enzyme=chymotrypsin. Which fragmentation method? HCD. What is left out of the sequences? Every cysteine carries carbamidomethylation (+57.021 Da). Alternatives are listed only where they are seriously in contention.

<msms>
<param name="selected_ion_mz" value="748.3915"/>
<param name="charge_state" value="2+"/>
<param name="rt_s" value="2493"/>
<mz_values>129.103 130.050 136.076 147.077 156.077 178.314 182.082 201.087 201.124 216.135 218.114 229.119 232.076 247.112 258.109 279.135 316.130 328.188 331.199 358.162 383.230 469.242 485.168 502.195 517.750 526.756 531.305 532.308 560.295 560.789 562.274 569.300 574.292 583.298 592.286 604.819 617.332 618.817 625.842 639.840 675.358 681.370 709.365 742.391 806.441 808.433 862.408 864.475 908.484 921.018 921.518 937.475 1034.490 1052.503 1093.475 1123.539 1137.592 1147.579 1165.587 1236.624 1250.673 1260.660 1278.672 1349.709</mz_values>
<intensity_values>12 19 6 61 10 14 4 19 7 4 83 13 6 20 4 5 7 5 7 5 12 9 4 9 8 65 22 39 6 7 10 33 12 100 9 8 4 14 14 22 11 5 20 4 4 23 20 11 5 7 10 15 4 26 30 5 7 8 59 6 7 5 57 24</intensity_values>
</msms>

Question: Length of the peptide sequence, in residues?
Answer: The peptide has 14 residues.

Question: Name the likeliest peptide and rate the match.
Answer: AGESKHVVEDLIAQ
Certainty: confident, 99%
Other contenders: none

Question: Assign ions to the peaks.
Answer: {"y1-NH3": 130.050, "y1": 147.077, "y2-NH3": 201.087, "VE-CO internal": 201.124, "SK internal": 216.135, "y2": 218.114, "VE internal": 229.119, "b3": 258.109, "VVE internal": 328.188, "y3": 331.199, "EDL internal": 358.162, "b9++": 469.242, "b10-H2O++": 517.750, "b10++": 526.756, "b11-H2O++": 574.292, "b11++": 583.298, "b6-H2O": 592.286, "b12++": 639.840, "b13++": 675.358, "a7": 681.370, "b7": 709.365, "b8": 808.433, "b9": 937.475, "b10-H2O": 1034.490, "b10": 1052.503, "a11": 1137.592, "b11-H2O": 1147.579, "b11": 1165.587, "a12": 1250.673, "b12-H2O": 1260.660, "b12": 1278.672, "b13": 1349.709}

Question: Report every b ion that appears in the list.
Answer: b3, b7, b8, b9, b10, b11, b12 and b13.

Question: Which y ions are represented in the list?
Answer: y1, y2 and y3.

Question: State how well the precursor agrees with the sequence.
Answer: With a calculated m/z of 748.3912, the error comes to +0.4 ppm.

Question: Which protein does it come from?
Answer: Neprilysin (MME, P08473), residues 433 to 446.